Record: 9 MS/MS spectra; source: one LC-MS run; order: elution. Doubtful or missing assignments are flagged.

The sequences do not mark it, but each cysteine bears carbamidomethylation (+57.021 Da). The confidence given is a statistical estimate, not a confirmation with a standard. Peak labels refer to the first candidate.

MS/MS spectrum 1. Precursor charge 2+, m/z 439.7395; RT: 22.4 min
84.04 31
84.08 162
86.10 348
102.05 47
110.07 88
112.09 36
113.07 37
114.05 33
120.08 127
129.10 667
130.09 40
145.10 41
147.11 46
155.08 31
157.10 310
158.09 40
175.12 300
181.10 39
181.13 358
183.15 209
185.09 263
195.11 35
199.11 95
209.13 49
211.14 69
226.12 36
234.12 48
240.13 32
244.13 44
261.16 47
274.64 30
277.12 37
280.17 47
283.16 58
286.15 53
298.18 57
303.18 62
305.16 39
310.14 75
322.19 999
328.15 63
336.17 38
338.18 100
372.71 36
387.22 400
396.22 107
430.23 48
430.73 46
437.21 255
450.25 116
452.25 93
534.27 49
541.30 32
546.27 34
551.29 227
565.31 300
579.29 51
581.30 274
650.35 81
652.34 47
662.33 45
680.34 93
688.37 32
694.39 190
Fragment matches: none
Call: unknown
Precursor neutral mass: 877.464 Da

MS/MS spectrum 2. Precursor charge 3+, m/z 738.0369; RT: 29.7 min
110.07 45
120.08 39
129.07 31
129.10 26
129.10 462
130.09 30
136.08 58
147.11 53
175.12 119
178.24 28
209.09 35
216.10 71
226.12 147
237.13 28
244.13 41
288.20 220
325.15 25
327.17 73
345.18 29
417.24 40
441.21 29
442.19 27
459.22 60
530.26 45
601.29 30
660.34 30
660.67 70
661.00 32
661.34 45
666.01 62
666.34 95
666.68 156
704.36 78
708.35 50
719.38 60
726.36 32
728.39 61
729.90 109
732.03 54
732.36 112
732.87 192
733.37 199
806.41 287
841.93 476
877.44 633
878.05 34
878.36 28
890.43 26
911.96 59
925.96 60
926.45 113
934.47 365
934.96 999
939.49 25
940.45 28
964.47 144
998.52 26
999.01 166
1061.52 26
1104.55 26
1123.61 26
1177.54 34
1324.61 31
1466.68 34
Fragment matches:
y1: 175.12
y2: 288.20
y3: 417.24
y6: 704.36
y8: 964.47
y13(2+): 732.87
y14(2+): 806.41
y15(2+): 841.93
y16(2+): 877.44
y17(2+): 934.96
y18(2+): 999.01
b2: 216.10
b4: 459.22
b5: 530.26
b6: 601.29
y17-H2O(2+): 925.96
y17-NH3(2+): 926.45
b3-NH3: 327.17
b4-H2O: 441.21
b4-NH3: 442.19
p-H2O(3+): 732.03
p-NH3(3+): 732.36
int KN[Deamidated]: 244.13
int GSTV: 345.18
imm F: 120.08
imm Y: 136.08
y13(2+) iso1: 733.37
Call: TNKN[Deamidated]AAFGSTVRPYSAEELR [medium, 65%] or TN[Deamidated]KNAAFGSTVRPYSAEELR [very low, 10%] or anything else [very low, 25%]
Localization is not certain.
Precursor neutral mass: 2211.089 Da

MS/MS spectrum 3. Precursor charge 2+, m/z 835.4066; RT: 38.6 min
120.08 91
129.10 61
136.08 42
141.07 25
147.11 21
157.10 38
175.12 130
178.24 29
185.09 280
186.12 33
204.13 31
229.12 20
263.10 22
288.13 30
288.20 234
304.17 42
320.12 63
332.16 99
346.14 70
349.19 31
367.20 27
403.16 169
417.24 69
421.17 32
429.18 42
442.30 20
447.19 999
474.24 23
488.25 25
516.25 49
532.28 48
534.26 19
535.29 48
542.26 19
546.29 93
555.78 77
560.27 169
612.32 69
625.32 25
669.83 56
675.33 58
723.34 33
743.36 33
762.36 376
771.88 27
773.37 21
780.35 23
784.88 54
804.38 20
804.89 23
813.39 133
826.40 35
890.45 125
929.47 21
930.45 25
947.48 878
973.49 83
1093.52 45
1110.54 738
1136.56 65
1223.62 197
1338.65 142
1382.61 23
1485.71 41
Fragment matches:
y1: 175.12
y2: 288.20
y3: 417.24
y4: 546.29
y5: 675.33
y6: 762.36
y7: 890.45
y8: 947.48
y8(2+): 474.24
y9: 1110.54
y9(2+): 555.78
y10: 1223.62
y10(2+): 612.32
y11: 1338.65
y11(2+): 669.83
y12: 1485.71
y12(2+): 743.36
y13(2+): 771.88
b2: 185.09
b3: 332.16
b4: 447.19
b5: 560.27
b6: 723.34
b7: 780.35
b12: 1382.61
y8-H2O: 929.47
y8-NH3: 930.45
y9-NH3: 1093.52
b4-H2O: 429.18
b5-H2O: 542.26
a2: 157.10
a3: 304.17
a5: 532.28
p-H2O(2+): 826.40
int GK: 186.12
int DL: 229.12
int FD: 263.10
int GFD: 320.12
int YGK: 349.19
imm F: 120.08
imm Y: 136.08
Call: [Delta:H(2)C(2)]-TGFDLYGKSEEEIR [medium, 80%] or anything else [very low, 20%]
Precursor neutral mass: 1668.799 Da

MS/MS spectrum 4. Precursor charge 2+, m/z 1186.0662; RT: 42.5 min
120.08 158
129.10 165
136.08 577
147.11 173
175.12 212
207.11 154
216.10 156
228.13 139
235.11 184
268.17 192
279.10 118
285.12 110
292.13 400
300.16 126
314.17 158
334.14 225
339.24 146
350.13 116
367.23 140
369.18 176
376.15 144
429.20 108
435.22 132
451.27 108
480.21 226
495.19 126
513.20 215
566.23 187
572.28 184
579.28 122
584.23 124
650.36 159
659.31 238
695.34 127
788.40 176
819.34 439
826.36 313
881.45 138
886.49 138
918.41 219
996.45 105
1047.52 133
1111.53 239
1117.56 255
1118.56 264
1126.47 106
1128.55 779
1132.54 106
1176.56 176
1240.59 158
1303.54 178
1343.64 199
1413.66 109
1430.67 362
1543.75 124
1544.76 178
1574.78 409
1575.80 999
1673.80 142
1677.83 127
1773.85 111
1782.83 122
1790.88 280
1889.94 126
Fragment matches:
y1: 147.11
y4: 435.22
y5: 572.28
y6: 659.31
y7: 819.34
y8: 918.41
y10: 1128.55
y12: 1343.64
y13: 1430.67
y14: 1543.75
b2: 235.11
b4: 513.20
b5: 584.23
b7: 826.36
y1-H2O: 129.10
y10-NH3: 1111.53
y20-H2O(2+): 1132.54
b4-H2O: 495.19
b5-H2O: 566.23
a2: 207.11
int SQ: 216.10
int YD: 279.10
int DAL: 300.16
int ALE: 314.17
int YDA: 350.13
int DALE: 429.20
imm F: 120.08
imm Y: 136.08
y14 iso1: 1544.76
Call: SFYDALEISSQPIVCSHSNSK isolated at M+2 [high, 99%]
Formula: C102H157N27O36S
Precursor neutral mass: 2370.118 Da (M+2 peak)

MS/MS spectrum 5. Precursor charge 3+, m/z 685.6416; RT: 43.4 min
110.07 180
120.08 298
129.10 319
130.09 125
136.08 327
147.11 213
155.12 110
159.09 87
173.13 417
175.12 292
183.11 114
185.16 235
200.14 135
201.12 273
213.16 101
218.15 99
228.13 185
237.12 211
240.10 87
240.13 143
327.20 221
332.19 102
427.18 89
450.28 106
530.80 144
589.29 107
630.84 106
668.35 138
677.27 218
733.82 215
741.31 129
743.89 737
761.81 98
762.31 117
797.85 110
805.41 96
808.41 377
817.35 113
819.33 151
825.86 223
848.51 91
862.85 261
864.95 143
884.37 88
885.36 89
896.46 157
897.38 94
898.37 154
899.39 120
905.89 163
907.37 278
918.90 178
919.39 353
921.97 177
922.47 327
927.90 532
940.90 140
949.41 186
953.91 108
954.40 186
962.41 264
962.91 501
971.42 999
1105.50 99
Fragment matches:
y1: 147.11
y2: 218.15
y3: 332.19
y5: 589.29
y14(2+): 825.86
y15(2+): 899.39
y16(2+): 927.90
y17(2+): 971.42
b2: 201.12
y1-H2O: 129.10
y1-NH3: 130.09
y2-H2O: 200.14
y14-NH3(2+): 817.35
y16-H2O(2+): 918.90
y16-NH3(2+): 919.39
y17-H2O(2+): 962.41
y17-NH3(2+): 962.91
b2-H2O: 183.11
b3-H2O: 240.13
a2: 173.13
imm F: 120.08
imm Y: 136.08
Call: LSGFGIAQYQFTDQENAK and a calcium ion in place of two protons (+37.947 Da), position not fixed by the fragments [low, 40%] or anything else [low, 60%]
Precursor neutral mass: 2053.903 Da

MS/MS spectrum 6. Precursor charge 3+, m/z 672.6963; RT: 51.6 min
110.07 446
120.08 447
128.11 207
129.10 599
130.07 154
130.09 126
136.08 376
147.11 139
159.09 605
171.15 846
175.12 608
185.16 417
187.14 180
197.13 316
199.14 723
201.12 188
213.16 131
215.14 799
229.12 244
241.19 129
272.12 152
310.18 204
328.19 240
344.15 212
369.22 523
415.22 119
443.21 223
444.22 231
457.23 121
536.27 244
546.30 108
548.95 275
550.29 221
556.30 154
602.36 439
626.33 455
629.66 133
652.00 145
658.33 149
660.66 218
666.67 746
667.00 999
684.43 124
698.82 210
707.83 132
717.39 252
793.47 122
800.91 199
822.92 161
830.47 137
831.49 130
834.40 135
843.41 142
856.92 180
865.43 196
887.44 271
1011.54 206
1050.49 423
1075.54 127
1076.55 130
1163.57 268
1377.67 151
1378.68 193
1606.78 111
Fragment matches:
y1: 147.11
y2: 310.18
y4: 550.29
y8: 1050.49
y9: 1163.57
y11: 1377.67
b2: 199.14
y1-H2O: 129.10
y1-NH3: 130.09
a2: 171.15
int VID: 328.19
int DLD: 344.15
int DVIS: 415.22
int DLDV: 443.21
int IDLD: 457.23
imm H: 110.07
imm F: 120.08
imm Y: 136.08
y11 iso1: 1378.68
Call: VVVIDLDVISEHFPE[Methyl]YK [medium, 75%] or VVVIDLDVISE[Methyl]HFPEYK [very low, 10%] or anything else [very low, 15%]
Localization is not certain.
Precursor neutral mass: 2015.067 Da

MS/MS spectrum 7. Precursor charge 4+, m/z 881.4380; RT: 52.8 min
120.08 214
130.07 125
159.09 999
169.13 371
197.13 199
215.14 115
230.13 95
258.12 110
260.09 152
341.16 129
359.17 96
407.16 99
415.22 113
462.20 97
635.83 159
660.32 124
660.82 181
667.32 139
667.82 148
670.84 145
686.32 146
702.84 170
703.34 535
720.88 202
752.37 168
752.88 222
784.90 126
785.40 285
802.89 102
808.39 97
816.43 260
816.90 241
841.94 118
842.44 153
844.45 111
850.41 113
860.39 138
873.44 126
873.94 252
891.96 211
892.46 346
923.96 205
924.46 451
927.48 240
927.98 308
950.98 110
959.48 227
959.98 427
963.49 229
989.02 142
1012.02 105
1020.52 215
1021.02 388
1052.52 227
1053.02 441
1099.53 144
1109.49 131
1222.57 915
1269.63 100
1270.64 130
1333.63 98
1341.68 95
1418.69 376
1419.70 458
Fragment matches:
y7: 844.45
y8: 959.48
b6: 703.34
b7: 816.43
b8: 963.49
b11: 1222.57
b13: 1418.69
b6-NH3: 686.32
int SGD: 260.09
int WAT-H2O: 341.16
int WAT: 359.17
int FSGD: 407.16
int ATLE: 415.22
int PSYN: 462.20
imm F: 120.08
imm W: 159.09
b13 iso1: 1419.70
Call: IPSYNQLFSGDPVWATLEIAGLGMDGRHM[Oxidation]VTK isolated at M+3 [medium, 75%] or anything else [very low, 25%]
Precursor neutral mass: 3521.723 Da (M+3 peak)

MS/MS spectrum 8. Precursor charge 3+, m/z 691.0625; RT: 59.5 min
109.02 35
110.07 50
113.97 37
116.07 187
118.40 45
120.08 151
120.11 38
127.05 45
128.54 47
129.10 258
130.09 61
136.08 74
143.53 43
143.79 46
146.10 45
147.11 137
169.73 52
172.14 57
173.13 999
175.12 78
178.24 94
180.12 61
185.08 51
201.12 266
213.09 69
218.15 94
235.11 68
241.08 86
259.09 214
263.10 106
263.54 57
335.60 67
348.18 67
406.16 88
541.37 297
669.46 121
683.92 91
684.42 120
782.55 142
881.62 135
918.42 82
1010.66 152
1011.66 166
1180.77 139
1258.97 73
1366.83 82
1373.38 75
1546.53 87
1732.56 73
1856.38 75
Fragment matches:
y1: 147.11
y2: 218.15
y5: 541.37
y6: 669.46
y7: 782.55
y8: 881.62
y9: 1010.66
y11: 1180.77
y13: 1366.83
y13(2+): 683.92
y1-H2O: 129.10
y1-NH3: 130.09
y2-NH3: 201.12
imm F: 120.08
y13(2+) iso1: 684.42
y9 iso1: 1011.66
Call: IVEDFVDAGIEVLKPIIAK isolated at M+2 [fairly high, 90%]
Formula: C97H161N21O28
Precursor neutral mass: 2070.166 Da (M+2 peak)

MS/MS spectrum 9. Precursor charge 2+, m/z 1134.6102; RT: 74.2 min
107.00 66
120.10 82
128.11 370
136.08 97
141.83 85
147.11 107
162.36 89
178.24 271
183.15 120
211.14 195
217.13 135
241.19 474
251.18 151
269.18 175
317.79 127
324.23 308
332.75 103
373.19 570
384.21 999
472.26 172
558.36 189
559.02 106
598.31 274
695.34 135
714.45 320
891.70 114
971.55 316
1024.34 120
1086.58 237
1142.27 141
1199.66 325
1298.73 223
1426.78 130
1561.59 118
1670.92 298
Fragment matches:
y1: 147.11
y5: 558.36
y7: 714.45
y9: 971.55
y10: 1086.58
y11: 1199.66
y12: 1298.73
y13: 1426.78
y15: 1670.92
b2: 269.18
b3: 384.21
b5: 598.31
b2-H2O: 251.18
a1: 128.11
a2: 241.19
int PFQ: 373.19
int PFQV: 472.26
Call: [Acetyl]-ILDVDPFQVLDQEGVGQLIK [fairly high, 85%] or anything else [very low, 15%]
Formula: C103H166N24O33
Precursor neutral mass: 2267.206 Da

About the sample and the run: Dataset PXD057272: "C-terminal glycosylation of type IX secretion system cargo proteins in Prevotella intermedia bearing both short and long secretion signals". Sample organism: Prevotella intermedia ATCC 25611 = DSM 20706. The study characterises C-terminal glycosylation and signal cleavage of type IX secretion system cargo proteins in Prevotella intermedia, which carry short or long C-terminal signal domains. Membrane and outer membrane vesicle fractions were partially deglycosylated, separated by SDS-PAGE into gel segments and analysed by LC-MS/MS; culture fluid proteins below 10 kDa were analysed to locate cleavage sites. Sample details: strain: ATCC 25611; medium: brain-heart infusion and tryptic soy broth with hemin, vitamin K and cysteine; time: 24 h growth. The proteins underwent trypsin digestion. Acquisition instrument: Orbitrap Fusion Lumos.